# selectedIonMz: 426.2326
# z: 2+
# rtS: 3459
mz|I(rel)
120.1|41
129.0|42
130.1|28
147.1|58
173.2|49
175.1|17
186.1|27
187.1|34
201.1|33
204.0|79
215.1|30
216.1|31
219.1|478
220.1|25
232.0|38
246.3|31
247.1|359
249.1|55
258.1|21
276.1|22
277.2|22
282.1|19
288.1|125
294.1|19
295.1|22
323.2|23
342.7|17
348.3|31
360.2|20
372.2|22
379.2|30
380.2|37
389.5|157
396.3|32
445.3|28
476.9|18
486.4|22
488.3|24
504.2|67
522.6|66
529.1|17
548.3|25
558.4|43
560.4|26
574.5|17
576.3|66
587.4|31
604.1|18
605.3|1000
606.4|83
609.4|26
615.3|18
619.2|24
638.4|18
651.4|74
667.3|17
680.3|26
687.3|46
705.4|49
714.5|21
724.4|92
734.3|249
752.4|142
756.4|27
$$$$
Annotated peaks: [(147.1, "y1"), (276.1, "y2"), (504.2, "y4"), (605.3, "y5"), (752.4, "y6"), (247.1, "b2"), (348.3, "b3"), (576.3, "b5"), (705.4, "b6"), (258.1, "y2-18"), (372.2, "y3-17"), (587.4, "y5-18"), (734.3, "y6-18"), (445.3, "b4-18"), (687.3, "b6-18"), (219.1, "a2"), (548.3, "a5"), (120.1, "F immonium"), (606.4, "y5 13C")]
Interpretation: VFTDIEK (0.99)
PTMs: none
Monoisotopic mass: 850.4436 Da
Mass error: +8.2 ppm
Bond coverage: 5 of 6
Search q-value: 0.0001
Protein match: Hypothetical_protein_conserved (CGC20_26445, A0A3Q8IDC5)
Position in protein: 104-110
Organism: Leishmania donovani
Neutral mass: 850.451 Da

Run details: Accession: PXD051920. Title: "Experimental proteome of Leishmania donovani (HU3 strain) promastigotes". Sample origin: Leishmania donovani. Sample details: strain: HU3; material: promastigote cells; time: mid-logarithmic growth phase; medium: RPMI with 10% fetal bovine serum and hemin. The digestion used trypsin. For these measurements the instrument was LTQ Orbitrap Velos. The fragment scans are low resolution (about ±0.5 m/z).